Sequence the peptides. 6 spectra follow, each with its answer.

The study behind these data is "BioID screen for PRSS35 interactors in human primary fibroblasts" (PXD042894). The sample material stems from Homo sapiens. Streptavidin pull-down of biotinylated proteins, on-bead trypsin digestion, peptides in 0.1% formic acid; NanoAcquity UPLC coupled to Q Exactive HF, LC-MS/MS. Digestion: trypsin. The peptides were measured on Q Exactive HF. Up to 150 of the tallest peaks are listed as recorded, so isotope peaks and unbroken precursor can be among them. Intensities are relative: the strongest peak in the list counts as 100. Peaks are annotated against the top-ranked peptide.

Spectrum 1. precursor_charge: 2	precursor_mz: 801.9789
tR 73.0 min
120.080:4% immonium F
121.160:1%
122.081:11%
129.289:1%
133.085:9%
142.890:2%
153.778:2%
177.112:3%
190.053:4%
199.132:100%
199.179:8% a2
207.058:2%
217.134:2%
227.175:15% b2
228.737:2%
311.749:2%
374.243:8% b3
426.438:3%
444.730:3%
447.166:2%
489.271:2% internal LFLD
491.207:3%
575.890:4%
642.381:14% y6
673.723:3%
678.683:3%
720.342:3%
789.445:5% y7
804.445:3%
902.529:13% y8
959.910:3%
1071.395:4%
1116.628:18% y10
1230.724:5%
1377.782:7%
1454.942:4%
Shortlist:
* ILFLDVLFPLAVDK: 90%
Chemical formula: C80H127N15O19 | Precursor mass error: -0.0 ppm | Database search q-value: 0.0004

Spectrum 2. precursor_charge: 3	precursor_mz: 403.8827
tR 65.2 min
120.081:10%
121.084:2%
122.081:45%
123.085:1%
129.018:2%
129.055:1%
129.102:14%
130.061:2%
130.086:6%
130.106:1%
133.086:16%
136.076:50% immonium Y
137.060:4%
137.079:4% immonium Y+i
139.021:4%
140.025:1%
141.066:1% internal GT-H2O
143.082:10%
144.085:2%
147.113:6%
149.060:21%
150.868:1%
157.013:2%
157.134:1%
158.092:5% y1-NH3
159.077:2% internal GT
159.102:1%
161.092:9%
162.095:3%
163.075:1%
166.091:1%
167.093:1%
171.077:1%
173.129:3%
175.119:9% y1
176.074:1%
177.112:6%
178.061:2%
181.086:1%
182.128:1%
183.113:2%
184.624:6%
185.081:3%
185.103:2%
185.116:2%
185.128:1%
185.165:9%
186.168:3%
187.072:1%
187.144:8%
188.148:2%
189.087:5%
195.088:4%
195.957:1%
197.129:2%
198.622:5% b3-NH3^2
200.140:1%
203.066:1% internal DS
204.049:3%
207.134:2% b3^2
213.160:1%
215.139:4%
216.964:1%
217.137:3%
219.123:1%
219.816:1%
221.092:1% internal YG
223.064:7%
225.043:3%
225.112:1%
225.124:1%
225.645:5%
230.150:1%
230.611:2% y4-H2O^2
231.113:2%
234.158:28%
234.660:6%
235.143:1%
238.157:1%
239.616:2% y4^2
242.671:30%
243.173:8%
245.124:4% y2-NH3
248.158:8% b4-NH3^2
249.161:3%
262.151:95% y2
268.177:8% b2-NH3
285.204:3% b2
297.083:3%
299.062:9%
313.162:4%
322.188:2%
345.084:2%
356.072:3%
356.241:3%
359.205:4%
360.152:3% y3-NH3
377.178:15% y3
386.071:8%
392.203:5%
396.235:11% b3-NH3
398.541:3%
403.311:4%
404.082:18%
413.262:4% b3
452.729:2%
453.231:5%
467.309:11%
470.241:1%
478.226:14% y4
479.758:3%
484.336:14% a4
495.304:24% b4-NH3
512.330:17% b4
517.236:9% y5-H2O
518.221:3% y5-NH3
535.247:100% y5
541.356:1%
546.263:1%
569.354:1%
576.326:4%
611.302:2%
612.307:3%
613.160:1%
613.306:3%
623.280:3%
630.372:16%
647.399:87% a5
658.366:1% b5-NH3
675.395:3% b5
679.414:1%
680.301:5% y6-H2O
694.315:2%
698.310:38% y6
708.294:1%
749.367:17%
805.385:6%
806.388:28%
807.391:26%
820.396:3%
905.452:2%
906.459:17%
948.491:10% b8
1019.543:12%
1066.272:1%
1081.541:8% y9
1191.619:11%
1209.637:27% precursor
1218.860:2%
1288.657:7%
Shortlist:
* KRQVYGTDSR: 99%
Chemical formula: C50H84N18O17 | Precursor mass error: +0.1 ppm | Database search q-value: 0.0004

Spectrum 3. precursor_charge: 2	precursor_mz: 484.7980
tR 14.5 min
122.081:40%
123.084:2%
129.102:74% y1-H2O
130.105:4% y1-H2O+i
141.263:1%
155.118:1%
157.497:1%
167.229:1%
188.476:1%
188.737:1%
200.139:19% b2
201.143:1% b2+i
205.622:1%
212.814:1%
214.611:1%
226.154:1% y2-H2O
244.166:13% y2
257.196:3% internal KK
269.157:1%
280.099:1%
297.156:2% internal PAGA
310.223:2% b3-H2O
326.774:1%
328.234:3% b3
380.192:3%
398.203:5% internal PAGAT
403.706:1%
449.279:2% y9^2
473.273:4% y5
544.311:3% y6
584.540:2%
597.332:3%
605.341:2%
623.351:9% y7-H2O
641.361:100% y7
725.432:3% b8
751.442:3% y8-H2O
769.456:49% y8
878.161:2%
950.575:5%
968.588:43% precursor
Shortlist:
* AKKPAGATPK: 99%
Chemical formula: C43H77N13O12 | Precursor mass error: -0.0 ppm | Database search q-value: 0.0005

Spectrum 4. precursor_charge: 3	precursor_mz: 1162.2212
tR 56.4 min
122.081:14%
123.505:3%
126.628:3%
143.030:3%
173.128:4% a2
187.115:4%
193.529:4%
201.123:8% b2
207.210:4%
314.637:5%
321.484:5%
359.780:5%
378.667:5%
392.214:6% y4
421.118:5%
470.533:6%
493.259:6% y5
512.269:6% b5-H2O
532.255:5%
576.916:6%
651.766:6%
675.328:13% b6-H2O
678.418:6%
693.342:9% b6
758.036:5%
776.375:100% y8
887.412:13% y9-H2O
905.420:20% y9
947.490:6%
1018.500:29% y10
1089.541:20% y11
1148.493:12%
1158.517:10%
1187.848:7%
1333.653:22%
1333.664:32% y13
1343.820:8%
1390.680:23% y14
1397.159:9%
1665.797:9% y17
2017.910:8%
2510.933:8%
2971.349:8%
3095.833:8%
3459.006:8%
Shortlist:
* TVLDTYPGVSEADAGETLSSTGPFALEPDATGTSK: 90%
Chemical formula: C150H234N36O59 | Precursor mass error: +0.0 ppm | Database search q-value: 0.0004

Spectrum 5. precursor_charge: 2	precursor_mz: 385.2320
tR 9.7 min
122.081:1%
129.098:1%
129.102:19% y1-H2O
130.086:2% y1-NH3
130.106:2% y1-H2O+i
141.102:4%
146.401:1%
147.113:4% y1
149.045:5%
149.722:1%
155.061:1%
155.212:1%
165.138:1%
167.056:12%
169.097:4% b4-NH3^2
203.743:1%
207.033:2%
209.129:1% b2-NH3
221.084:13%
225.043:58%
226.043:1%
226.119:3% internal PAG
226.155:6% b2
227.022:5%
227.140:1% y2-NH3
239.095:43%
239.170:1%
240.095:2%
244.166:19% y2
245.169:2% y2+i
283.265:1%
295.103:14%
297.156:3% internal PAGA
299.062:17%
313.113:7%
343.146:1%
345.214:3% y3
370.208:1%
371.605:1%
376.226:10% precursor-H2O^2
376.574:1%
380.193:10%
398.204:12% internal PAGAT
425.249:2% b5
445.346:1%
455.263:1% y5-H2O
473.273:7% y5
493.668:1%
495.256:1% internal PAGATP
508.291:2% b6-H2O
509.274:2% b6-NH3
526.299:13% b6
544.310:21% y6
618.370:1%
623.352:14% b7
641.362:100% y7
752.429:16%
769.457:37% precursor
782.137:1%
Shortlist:
* KPAGATPK: 99%
Chemical formula: C34H60N10O10 | Precursor mass error: +0.1 ppm | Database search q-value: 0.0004

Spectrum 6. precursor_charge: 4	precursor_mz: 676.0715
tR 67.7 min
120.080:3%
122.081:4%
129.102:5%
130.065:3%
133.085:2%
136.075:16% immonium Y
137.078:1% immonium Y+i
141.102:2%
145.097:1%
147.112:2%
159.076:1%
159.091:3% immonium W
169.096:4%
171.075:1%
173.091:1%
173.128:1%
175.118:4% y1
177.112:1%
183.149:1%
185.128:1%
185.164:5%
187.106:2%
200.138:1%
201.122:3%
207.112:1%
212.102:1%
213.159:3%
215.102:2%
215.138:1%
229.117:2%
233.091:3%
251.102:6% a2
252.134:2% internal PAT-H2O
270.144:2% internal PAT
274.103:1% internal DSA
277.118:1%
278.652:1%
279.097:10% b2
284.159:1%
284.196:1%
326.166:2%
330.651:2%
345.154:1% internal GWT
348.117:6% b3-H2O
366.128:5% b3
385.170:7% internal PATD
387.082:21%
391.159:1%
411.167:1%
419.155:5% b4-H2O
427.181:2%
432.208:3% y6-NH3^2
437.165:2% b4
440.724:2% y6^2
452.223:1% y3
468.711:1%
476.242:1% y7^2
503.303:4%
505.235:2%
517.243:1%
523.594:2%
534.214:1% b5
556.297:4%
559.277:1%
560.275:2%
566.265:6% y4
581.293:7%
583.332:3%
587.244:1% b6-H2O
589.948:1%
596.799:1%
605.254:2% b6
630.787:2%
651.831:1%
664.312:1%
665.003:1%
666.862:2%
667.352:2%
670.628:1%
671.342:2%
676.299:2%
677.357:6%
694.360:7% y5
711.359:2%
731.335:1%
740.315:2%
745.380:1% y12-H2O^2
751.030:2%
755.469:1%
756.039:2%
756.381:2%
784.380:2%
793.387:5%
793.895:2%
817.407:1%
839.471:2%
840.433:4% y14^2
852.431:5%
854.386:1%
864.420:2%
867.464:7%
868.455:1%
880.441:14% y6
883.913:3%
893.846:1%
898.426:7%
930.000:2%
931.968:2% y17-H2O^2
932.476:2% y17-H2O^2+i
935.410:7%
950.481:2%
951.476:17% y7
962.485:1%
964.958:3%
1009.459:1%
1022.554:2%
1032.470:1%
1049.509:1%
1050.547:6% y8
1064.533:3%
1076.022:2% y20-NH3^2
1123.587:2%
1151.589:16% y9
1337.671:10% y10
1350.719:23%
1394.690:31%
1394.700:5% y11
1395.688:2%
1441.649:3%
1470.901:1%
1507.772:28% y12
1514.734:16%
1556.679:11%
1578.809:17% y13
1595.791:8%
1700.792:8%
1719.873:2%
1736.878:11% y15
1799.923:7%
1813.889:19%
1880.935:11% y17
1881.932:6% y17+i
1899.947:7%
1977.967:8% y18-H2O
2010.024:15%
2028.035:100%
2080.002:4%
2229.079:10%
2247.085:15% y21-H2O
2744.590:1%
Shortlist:
* YDSAPATDGSGTALGWTVAWKNNYR: 99%
Chemical formula: C120H173N33O39 | Precursor mass error: +0.0 ppm | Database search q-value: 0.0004